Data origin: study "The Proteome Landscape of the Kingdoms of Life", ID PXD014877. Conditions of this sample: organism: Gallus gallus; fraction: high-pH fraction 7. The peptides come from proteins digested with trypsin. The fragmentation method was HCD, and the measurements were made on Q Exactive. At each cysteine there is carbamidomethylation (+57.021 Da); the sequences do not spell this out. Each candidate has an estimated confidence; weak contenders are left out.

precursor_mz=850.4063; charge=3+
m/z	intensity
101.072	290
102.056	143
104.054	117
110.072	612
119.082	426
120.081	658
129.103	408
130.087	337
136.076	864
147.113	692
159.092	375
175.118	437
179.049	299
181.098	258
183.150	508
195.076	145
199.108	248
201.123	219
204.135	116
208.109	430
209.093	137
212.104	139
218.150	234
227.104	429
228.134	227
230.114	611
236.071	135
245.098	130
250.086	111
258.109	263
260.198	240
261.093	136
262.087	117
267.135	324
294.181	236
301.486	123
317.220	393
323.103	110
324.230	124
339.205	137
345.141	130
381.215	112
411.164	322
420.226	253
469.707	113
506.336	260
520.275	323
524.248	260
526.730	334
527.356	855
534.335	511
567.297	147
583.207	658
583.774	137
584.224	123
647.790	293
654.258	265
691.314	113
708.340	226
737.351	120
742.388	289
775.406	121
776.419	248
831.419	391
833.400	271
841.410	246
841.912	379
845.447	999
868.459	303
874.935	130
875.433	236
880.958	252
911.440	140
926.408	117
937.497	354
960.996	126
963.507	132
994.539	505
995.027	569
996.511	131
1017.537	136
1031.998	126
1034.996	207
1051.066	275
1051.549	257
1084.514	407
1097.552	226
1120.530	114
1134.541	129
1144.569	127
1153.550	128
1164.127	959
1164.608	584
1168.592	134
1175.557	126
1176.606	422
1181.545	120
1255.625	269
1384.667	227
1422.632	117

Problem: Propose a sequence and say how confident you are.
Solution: PM[+15.9949]DEALQHNLESATQTSLFCLK - 99%

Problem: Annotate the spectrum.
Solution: y1+ at 147.113; y2+ at 260.198; y3+ at 420.226; y4+ at 567.297; y7+ at 868.459; y8+ at 996.511; y9+ at 1097.552; y10+ at 1168.592; y11+ at 1255.625; y12+ at 1384.667; y15++ at 874.935; b2+ at 245.098; b8++ at 469.707; b9++ at 526.730; b11++ at 647.790; b12++ at 691.314; y1-H2O+ at 129.103; y1-NH3+ at 130.087; y20-NH3++ at 1144.569; b2-CH4SO+ at 181.098; b7-CH4SO+ at 737.351; b17-H2O++ at 926.408; imm Q at 101.072; imm E at 102.056; imm M at 104.054; imm H at 110.072; imm F at 120.081; y15++ M+1 at 875.433

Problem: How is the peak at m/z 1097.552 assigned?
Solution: You are looking at y9+ at m/z 1097.552, which corresponds to the last 9 residues (TQTSLFCLK), charge 1+.

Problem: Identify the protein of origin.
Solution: Zinc finger protein 777 (A0A8V1ADL2, Gallus gallus), residues 538 to 559.